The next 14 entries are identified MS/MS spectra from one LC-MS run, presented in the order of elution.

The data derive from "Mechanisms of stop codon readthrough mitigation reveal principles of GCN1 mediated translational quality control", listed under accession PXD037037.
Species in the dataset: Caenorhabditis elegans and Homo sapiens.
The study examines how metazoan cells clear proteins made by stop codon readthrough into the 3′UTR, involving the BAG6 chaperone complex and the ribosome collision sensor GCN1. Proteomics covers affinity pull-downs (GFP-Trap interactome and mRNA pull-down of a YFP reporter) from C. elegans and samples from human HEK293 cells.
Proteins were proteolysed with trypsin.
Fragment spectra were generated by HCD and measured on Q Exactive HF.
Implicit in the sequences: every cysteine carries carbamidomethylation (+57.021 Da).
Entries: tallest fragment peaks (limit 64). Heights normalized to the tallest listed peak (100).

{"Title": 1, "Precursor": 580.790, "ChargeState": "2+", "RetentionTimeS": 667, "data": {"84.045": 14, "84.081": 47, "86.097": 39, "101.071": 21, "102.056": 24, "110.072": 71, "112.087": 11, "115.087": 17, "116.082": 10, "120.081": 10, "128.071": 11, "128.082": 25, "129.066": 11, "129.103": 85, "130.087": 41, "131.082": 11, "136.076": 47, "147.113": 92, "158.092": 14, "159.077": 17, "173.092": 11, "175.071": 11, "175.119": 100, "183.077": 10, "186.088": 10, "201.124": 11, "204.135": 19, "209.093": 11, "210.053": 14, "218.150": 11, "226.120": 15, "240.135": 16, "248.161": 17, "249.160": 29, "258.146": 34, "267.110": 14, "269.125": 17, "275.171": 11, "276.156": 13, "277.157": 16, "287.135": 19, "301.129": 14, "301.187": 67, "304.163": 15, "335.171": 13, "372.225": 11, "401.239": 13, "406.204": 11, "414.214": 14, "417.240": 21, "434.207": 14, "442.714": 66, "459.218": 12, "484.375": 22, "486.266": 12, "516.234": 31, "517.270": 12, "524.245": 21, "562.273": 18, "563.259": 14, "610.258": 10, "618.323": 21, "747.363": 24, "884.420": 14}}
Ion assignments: 147.113 = y1+ | 275.171 = y2+ | 517.270 = y5+ | 618.323 = y6+ | 747.363 = y7+ | 884.420 = y8+ | 442.714 = y8++ | 524.245 = y9++ | 277.157 = b2+ | 414.214 = b3+ | 129.103 = y1-H2O+ | 130.087 = y1-NH3+ | 258.146 = y2-NH3+ | 434.207 = y8-NH3++ | 249.160 = a2+ | 84.045 = imm(E-H2O) | 84.081 = imm(K-NH3) | 86.097 = imm(L/I) | 101.071 = imm(Q) | 102.056 = imm(E) | 110.072 = imm(H) | 136.076 = imm(Y)
Leading candidate: IYHETNGAQK
How sure: very high
Backbone bonds with an ion: 7 of 9

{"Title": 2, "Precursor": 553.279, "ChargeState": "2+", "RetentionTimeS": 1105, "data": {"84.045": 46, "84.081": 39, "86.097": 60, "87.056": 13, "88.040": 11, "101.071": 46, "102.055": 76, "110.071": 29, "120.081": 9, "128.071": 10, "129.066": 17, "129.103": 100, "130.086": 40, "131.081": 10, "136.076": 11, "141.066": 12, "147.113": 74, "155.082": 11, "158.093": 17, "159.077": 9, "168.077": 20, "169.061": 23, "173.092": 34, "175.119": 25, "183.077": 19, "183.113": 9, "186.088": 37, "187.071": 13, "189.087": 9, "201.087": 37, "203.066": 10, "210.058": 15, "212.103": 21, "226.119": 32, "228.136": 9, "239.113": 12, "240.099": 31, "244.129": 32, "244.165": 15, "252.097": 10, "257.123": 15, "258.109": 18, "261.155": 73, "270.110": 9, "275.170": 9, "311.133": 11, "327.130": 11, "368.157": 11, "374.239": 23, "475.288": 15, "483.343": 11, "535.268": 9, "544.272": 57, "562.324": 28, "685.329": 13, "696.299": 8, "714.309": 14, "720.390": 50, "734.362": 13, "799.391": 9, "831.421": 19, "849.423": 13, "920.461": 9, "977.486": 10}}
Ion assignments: 147.113 = y1+ | 261.155 = y2+ | 374.239 = y3+ | 475.288 = y4+ | 562.324 = y5+ | 720.390 = y7+ | 849.423 = y8+ | 920.461 = y9+ | 977.486 = y10+ | 186.088 = b2+ | 257.123 = b3+ | 129.103 = y1-H2O+ | 130.086 = y1-NH3+ | 244.129 = y2-NH3+ | 831.421 = y8-H2O+ | 168.077 = b2-H2O+ | 169.061 = b2-NH3+ | 239.113 = b3-H2O+ | 240.099 = b3-NH3+ | 368.157 = b4-H2O+ | 714.309 = b8-H2O+ | 101.071 = a1+ | 158.093 = a2+ | 544.272 = parent-H2O++ | 129.066 = int(GA) | 131.081 = int(GT-CO) | 141.066 = int(GT-H2O) | 159.077 = int(GT) | 173.092 = int(AE-CO) | 183.077 = int(AE-H2O) | 187.071 = int(EG) | 189.087 = int(TS) | 201.087 = int(AE) | 258.109 = int(GAE) | 84.045 = imm(E-H2O) | 84.081 = imm(K-NH3) | 86.097 = imm(L/I) | 87.056 = imm(N) | 102.055 = imm(E)
Leading candidate: QGAEGTSTLNK
How sure: very high
Backbone bonds with an ion: 9 of 10

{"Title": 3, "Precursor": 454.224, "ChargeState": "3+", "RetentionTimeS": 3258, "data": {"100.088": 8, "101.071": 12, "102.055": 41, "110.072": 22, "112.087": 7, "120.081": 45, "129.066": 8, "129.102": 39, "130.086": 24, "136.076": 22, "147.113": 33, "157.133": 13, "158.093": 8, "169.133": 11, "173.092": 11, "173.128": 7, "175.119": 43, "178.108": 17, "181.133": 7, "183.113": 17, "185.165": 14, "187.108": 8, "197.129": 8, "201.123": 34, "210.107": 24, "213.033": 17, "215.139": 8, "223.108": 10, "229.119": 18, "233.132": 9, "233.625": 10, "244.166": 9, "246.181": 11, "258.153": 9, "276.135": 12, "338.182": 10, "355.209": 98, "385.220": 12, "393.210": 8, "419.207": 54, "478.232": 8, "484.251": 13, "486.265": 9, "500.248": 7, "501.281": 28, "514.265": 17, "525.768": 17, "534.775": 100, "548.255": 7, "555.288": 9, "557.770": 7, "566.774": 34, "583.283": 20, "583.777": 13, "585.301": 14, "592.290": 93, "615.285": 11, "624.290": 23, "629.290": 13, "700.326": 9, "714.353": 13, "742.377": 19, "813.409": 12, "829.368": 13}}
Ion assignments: 175.119 = y1+ | 419.207 = y3+ | 210.107 = y3++ | 548.255 = y4+ | 566.774 = y9++ | 624.290 = y10++ | 229.119 = b2+ | 742.377 = b6+ | 813.409 = b7+ | 158.093 = y1-NH3+ | 355.209 = y3-CH4SO+ | 178.108 = y3-CH4SO++ | 484.251 = y4-CH4SO+ | 555.288 = y5-CH4SO+ | 534.775 = y9-CH4SO++ | 557.770 = y9-H2O++ | 592.290 = y10-CH4SO++ | 615.285 = y10-H2O++ | 201.123 = a2+ | 385.220 = int(DLR) | 500.248 = int(DLRD) | 514.265 = int(LRDE) | 102.055 = imm(E) | 112.087 = imm(R-NH3)
Leading candidate: LDLRDEAEPM(+15.99)R
How sure: very high
Backbone bonds with an ion: 6 of 10

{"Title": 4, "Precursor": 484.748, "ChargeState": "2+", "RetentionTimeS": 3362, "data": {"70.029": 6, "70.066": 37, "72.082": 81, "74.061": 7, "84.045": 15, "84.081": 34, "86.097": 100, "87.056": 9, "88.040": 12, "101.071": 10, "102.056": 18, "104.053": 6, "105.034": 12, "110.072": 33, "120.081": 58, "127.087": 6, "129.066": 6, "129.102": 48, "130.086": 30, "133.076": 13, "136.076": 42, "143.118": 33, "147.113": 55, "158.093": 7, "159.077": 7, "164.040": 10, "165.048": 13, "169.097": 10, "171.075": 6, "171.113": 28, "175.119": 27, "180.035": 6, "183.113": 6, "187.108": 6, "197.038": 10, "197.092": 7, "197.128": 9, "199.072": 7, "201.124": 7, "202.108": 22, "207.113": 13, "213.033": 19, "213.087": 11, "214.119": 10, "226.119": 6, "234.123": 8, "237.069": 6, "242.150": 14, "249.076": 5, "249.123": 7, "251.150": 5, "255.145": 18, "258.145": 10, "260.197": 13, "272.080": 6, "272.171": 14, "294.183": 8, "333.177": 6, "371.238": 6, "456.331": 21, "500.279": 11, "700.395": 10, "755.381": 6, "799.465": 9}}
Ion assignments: 147.113 = y1+ | 294.183 = y2+ | 755.381 = y7+ | 214.119 = b2+ | 129.102 = y1-H2O+ | 130.086 = y1-NH3+ | 197.092 = b2-NH3+ | 72.082 = imm(V) | 74.061 = imm(T) | 84.081 = imm(K-NH3) | 87.056 = imm(N) | 104.053 = imm(M) | 120.081 = imm(F)
Leading candidate: VNTSAMAFK
How sure: high
Backbone bonds with an ion: 3 of 8

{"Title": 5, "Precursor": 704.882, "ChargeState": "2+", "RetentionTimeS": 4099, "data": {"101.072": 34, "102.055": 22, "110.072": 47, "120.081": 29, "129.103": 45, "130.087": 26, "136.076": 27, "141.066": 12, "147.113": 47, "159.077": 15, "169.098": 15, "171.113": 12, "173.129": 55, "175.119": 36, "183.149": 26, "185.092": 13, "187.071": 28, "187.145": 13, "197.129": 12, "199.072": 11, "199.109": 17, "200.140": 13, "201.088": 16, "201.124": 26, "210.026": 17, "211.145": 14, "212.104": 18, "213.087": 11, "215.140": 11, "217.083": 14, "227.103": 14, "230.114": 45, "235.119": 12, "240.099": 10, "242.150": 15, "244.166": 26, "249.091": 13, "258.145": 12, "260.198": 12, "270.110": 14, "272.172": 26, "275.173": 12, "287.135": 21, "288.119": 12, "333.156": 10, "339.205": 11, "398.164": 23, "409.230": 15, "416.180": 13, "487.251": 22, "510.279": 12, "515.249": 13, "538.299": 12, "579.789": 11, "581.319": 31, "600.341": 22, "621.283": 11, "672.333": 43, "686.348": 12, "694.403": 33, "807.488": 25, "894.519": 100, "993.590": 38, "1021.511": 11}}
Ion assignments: 175.119 = y1+ | 272.172 = y2+ | 409.230 = y3+ | 510.279 = y4+ | 581.319 = y5+ | 694.403 = y6+ | 807.488 = y7+ | 894.519 = y8+ | 993.590 = y9+ | 187.071 = b2+ | 288.119 = b3+ | 416.180 = b4+ | 515.249 = b5+ | 270.110 = b3-H2O+ | 398.164 = b4-H2O+ | 159.077 = a2+ | 487.251 = a5+ | 101.072 = imm(Q) | 110.072 = imm(H)
Leading candidate: ADTQVSLLATHPR
How sure: very high
Backbone bonds with an ion: 11 of 12

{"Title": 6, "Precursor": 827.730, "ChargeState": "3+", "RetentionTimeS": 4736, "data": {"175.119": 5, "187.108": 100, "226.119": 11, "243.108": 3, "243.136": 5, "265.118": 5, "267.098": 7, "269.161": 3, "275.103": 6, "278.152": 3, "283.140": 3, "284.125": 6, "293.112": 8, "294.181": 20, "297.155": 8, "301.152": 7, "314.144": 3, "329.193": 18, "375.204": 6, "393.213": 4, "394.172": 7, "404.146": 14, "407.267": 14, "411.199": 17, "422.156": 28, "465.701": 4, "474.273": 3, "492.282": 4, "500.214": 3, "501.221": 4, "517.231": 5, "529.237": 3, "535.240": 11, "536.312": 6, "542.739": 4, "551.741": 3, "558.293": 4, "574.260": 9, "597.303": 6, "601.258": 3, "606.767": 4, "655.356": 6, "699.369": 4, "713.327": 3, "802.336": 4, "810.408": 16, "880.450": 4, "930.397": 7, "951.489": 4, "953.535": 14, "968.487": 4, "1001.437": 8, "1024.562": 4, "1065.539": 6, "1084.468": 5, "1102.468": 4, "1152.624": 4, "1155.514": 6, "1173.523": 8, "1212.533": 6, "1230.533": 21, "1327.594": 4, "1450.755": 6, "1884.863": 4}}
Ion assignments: 187.108 = y2+ | 301.152 = y3+ | 597.303 = y7+ | 500.214 = b5+ | 601.258 = b6+ | 802.336 = b8+ | 930.397 = b9+ | 465.701 = b9++ | 1001.437 = b10+ | 501.221 = b10++ | 1102.468 = b11+ | 551.741 = b11++ | 1173.523 = b12+ | 1230.533 = b13+ | 1327.594 = b14+ | 1884.863 = b19+ | 283.140 = y3-H2O+ | 284.125 = y3-NH3+ | 1084.468 = b11-H2O+ | 542.739 = b11-H2O++ | 1155.514 = b12-H2O+ | 1212.533 = b13-H2O+ | 606.767 = b13-H2O++ | 226.119 = int(AGP) | 243.108 = int(NQ) | 297.155 = int(PAGA) | 393.213 = int(PPPT) | 411.199 = int(PAGAN) | 492.282 = int(PPPTV) | 558.293 = int(PPTVY)
Leading candidate: TSSSHTSNQATAGPPPTVYPAGANPA
How sure: high
Backbone bonds with an ion: 12 of 25

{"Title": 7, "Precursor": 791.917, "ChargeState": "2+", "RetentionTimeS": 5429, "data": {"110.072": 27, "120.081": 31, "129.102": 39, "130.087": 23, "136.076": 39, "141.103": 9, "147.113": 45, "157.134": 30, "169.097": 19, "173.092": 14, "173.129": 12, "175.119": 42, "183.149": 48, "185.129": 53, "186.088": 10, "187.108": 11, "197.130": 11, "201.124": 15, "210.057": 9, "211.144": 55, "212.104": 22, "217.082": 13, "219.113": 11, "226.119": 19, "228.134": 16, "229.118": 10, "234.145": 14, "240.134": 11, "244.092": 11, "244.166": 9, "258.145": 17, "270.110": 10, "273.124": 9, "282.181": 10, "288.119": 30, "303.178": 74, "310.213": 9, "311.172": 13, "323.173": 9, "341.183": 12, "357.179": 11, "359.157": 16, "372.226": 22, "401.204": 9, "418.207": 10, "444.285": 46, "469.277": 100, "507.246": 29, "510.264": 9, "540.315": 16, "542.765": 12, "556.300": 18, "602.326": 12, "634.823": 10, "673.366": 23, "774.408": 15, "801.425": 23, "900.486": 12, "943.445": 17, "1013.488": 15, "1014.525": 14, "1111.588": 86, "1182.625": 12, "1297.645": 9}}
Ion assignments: 175.119 = y1+ | 303.178 = y2+ | 418.207 = y3+ | 602.326 = y5+ | 673.366 = y6+ | 801.425 = y7+ | 900.486 = y8+ | 1014.525 = y9+ | 1111.588 = y10+ | 556.300 = y10++ | 1182.625 = y11+ | 1297.645 = y12+ | 185.129 = b2+ | 401.204 = b4+ | 157.134 = a2+ | 270.110 = int(ATD-H2O) | 288.119 = int(ATD) | 311.172 = int(PNV) | 357.179 = int(IDQ) | 359.157 = int(ATDA)
Leading candidate: LATDAPNVQAAIDQR
How sure: very high
Backbone bonds with an ion: 12 of 14

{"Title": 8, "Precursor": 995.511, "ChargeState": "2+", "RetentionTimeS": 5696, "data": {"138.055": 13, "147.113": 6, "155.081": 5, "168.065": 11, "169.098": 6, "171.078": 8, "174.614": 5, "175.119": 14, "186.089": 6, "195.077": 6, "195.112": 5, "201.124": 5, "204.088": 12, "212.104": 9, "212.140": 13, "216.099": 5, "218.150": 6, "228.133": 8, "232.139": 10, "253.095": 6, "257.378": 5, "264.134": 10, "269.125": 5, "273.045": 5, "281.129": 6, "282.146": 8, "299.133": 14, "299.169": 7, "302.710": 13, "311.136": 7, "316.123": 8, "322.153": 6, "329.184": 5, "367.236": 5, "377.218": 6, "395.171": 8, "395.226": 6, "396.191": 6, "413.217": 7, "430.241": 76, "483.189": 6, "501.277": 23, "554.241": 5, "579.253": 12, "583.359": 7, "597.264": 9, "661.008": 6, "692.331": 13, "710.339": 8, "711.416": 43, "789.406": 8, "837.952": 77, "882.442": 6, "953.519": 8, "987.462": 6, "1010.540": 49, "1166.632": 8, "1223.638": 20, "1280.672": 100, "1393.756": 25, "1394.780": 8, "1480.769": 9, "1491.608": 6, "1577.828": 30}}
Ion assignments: 175.119 = y1+ | 232.139 = y2+ | 430.241 = y4+ | 501.277 = y5+ | 711.416 = y7+ | 953.519 = y11+ | 1010.540 = y12+ | 1166.632 = y14+ | 1223.638 = y15+ | 1280.672 = y16+ | 1393.756 = y17+ | 1480.769 = y18+ | 1577.828 = y19+ | 837.952 = y20++ | 316.123 = b5+ | 597.264 = b8+ | 710.339 = b9+ | 413.217 = y4-NH3+ | 395.171 = b6-H2O+ | 579.253 = b8-H2O+ | 692.331 = b9-H2O+ | 155.081 = int(GP) | 169.098 = int(AP) | 186.089 = int(GGA) | 195.112 = int(PP) | 201.124 = int(SI) | 212.104 = int(GGP) | 228.133 = int(IGG) | 264.134 = int(PPS-H2O) | 282.146 = int(PPS) | 299.133 = int(SGGP)
Leading candidate: GGSGGPPSIGGGVGGGGAPLAPTGR
How sure: very high
Backbone bonds with an ion: 14 of 24

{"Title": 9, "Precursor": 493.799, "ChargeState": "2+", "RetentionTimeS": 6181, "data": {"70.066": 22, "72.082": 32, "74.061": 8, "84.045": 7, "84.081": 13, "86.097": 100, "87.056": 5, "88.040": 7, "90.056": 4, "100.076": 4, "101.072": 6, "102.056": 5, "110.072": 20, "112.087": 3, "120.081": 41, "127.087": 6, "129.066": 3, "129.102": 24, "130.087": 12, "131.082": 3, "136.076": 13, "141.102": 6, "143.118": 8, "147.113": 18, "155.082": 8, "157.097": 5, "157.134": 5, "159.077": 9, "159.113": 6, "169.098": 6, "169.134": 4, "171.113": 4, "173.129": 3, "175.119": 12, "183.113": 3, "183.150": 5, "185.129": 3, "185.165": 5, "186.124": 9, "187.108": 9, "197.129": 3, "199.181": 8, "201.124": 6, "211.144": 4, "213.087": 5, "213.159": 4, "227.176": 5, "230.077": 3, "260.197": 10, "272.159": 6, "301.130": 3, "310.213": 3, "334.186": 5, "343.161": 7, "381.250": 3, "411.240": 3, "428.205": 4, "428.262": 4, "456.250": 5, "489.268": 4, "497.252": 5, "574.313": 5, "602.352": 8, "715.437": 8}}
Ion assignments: 147.113 = y1+ | 260.197 = y2+ | 489.268 = y4+ | 602.352 = y5+ | 715.437 = y6+ | 159.077 = b2+ | 272.159 = b3+ | 129.102 = y1-H2O+ | 130.087 = y1-NH3+ | 74.061 = a1+ | 131.082 = a2+ | 343.161 = int(LND) | 84.081 = imm(K-NH3) | 86.097 = imm(L/I) | 87.056 = imm(N) | 88.040 = imm(D)
Leading candidate: TGILLNDLK
How sure: very high
Backbone bonds with an ion: 6 of 8

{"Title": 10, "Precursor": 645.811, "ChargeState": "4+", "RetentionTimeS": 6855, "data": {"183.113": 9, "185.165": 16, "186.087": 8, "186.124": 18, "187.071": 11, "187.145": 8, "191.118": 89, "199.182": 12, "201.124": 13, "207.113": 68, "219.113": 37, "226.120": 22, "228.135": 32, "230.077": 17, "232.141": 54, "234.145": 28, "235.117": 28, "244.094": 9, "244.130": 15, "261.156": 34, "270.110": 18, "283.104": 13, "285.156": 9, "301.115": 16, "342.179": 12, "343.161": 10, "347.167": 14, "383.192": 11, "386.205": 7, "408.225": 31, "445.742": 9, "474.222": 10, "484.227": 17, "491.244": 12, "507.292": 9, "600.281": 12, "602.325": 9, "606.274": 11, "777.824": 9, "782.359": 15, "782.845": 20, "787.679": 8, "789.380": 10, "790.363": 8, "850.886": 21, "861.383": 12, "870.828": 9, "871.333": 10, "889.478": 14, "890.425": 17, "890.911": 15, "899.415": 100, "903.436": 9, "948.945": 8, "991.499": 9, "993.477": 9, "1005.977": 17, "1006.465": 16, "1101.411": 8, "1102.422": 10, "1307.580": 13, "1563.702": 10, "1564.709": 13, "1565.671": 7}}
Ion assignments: 234.145 = y2+ | 491.244 = y4+ | 606.274 = y5+ | 1563.702 = y13+ | 782.359 = y13++ | 850.886 = y14++ | 899.415 = y15++ | 948.945 = y16++ | 1005.977 = y17++ | 228.135 = b3+ | 343.161 = b4+ | 474.222 = y4-NH3+ | 890.911 = y15-NH3++ | 230.077 = int(DGG) | 244.094 = int(ADG) | 285.156 = int(GIN) | 301.115 = int(ADGG) | 342.179 = int(GGIN) | 1564.709 = y13+ 13C
Leading candidate: GVADGGINVPHSESRFFGFDQESK
How sure: high
Backbone bonds with an ion: 10 of 23

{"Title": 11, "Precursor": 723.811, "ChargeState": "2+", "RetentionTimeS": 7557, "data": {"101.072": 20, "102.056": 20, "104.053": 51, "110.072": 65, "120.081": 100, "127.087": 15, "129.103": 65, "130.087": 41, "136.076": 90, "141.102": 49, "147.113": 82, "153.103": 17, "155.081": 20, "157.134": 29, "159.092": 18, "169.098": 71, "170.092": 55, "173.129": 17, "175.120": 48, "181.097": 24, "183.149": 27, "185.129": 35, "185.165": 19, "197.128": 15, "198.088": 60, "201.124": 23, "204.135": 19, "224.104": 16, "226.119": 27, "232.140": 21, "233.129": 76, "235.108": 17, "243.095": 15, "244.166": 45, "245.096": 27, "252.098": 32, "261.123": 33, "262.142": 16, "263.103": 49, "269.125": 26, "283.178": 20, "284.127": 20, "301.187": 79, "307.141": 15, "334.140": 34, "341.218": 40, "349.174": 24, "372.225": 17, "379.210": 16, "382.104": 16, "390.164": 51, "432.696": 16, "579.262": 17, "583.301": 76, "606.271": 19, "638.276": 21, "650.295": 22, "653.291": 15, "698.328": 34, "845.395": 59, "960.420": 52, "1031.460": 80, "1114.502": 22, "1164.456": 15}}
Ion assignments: 175.120 = y1+ | 232.140 = y2+ | 379.210 = y3+ | 583.301 = y5+ | 698.328 = y6+ | 845.395 = y7+ | 960.420 = y8+ | 1031.460 = y9+ | 638.276 = y11++ | 269.125 = b3+ | 1114.502 = y10-CH4SO+ | 252.098 = b3-NH3+ | 334.140 = int(ADF) | 104.053 = imm(M) | 120.081 = imm(F)
Leading candidate: NGPM(+15.99)ADFDGFFGR
How sure: very high
Backbone bonds with an ion: 10 of 12

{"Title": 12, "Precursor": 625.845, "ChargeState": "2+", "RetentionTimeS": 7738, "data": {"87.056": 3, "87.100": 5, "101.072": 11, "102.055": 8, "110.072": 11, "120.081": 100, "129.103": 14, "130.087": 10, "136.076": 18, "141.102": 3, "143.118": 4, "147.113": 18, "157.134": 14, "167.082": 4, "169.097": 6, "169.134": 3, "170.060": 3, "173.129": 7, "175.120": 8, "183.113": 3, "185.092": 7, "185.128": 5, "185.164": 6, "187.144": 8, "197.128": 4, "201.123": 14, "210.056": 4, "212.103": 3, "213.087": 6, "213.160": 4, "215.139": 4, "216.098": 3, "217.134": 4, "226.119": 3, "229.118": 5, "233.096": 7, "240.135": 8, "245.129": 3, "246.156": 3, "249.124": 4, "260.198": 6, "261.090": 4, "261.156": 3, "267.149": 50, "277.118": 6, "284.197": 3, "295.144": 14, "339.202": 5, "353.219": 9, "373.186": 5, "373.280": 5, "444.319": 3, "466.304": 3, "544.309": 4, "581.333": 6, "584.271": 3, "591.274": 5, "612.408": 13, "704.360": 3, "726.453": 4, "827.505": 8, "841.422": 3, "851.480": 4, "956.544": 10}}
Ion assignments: 147.113 = y1+ | 260.198 = y2+ | 373.280 = y3+ | 444.319 = y4+ | 612.408 = y6+ | 726.453 = y7+ | 827.505 = y8+ | 956.544 = y9+ | 295.144 = b2+ | 129.103 = y1-H2O+ | 130.087 = y1-NH3+ | 267.149 = a2+ | 141.102 = int(PA-CO) | 157.134 = int(AL-CO) | 169.097 = int(PA) | 185.128 = int(AL) | 212.103 = int(NP) | 216.098 = int(TN) | 240.135 = int(PAA) | 249.124 = int(FE-CO) | 277.118 = int(FE) | 353.219 = int(PAAL) | 466.304 = int(PAALI) | 87.056 = imm(N) | 102.055 = imm(E) | 120.081 = imm(F)
Leading candidate: FFETNPAALIK
How sure: very high
Backbone bonds with an ion: 8 of 10

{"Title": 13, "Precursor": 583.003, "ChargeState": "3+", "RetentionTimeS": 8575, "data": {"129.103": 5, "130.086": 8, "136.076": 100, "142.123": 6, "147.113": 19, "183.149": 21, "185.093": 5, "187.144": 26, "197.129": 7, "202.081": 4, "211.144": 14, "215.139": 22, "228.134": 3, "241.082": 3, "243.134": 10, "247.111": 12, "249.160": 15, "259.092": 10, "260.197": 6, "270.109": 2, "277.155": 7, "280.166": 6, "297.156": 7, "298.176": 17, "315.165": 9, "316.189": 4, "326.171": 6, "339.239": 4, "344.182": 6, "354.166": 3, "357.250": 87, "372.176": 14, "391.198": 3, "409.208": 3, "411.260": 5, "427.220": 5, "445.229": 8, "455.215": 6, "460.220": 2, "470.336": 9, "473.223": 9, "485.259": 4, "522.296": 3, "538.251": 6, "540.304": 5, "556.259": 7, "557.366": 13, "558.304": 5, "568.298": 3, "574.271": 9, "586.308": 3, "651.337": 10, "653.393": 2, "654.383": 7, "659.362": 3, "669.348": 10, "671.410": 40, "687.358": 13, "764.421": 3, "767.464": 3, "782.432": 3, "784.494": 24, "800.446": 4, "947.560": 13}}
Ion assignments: 147.113 = y1+ | 260.197 = y2+ | 357.250 = y3+ | 470.336 = y4+ | 557.366 = y5+ | 671.410 = y6+ | 784.494 = y7+ | 947.560 = y8+ | 215.139 = b2+ | 316.189 = b3+ | 687.358 = b6+ | 800.446 = b7+ | 129.103 = y1-H2O+ | 130.086 = y1-NH3+ | 339.239 = y3-H2O+ | 653.393 = y6-H2O+ | 654.383 = y6-NH3+ | 767.464 = y7-NH3+ | 197.129 = b2-H2O+ | 298.176 = b3-H2O+ | 411.260 = b4-H2O+ | 540.304 = b5-H2O+ | 669.348 = b6-H2O+ | 782.432 = b7-H2O+ | 187.144 = a2+ | 659.362 = a6+ | 183.149 = int(LP-CO) | 202.081 = int(NS) | 211.144 = int(LP) | 228.134 = int(LN) | 241.082 = int(EE-H2O) | 243.134 = int(LE) | 249.160 = int(IY-CO) | 259.092 = int(EE) | 277.155 = int(IY) | 297.156 = int(LNS-H2O) | 315.165 = int(LNS) | 326.171 = int(TLE-H2O) | 344.182 = int(TLE) | 354.166 = int(LEE-H2O) | 372.176 = int(LEE) | 391.198 = int(YLN) | 445.229 = int(TTLE) | 473.223 = int(TLEE) | 485.259 = int(LEEI) | 136.076 = imm(Y)
Leading candidate: ITTLEEIYLNSLPIK
How sure: very high
Backbone bonds with an ion: 11 of 14

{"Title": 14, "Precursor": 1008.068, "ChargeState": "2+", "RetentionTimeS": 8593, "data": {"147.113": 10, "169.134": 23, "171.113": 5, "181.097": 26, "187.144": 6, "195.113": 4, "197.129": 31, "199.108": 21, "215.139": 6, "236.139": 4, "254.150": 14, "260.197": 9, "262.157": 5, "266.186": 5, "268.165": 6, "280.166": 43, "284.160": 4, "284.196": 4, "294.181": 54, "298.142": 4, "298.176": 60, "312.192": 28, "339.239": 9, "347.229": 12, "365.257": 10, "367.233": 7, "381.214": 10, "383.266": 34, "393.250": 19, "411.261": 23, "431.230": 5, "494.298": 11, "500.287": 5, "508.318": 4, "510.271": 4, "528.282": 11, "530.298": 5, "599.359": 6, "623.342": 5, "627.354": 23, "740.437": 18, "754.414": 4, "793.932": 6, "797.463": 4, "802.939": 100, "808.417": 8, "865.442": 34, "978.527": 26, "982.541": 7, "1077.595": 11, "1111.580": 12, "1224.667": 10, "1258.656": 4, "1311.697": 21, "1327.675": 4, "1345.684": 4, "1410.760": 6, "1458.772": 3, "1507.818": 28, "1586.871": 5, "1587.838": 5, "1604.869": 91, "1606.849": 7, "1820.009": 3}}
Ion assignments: 147.113 = y1+ | 260.197 = y2+ | 347.229 = y3+ | 494.298 = y4+ | 623.342 = y5+ | 808.417 = y7+ | 865.442 = y8+ | 978.527 = y9+ | 1077.595 = y10+ | 1224.667 = y11+ | 1311.697 = y12+ | 1410.760 = y13+ | 1507.818 = y14+ | 754.414 = y14++ | 1604.869 = y15+ | 802.939 = y15++ | 197.129 = b2+ | 298.176 = b3+ | 411.261 = b4+ | 508.318 = b5+ | 530.298 = y10-H2O++ | 1586.871 = y15-H2O+ | 1587.838 = y15-NH3+ | 793.932 = y15-H2O++ | 280.166 = b3-H2O+ | 393.250 = b4-H2O+ | 169.134 = a2+ | 383.266 = a4+ | 171.113 = int(IG) | 181.097 = int(PT-H2O) | 187.144 = int(TL-CO) | 195.113 = int(PP) | 199.108 = int(PT) | 215.139 = int(TL) | 284.160 = int(PVS) | 294.181 = int(PPV) | 312.192 = int(PTL) | 381.214 = int(PPVS) | 431.230 = int(PVSF) | 528.282 = int(PPVSF) | 627.354 = int(PPVSFV)
Leading candidate: VPTLPPVSFVIGGQEFSLK
How sure: very high
Backbone bonds with an ion: 16 of 18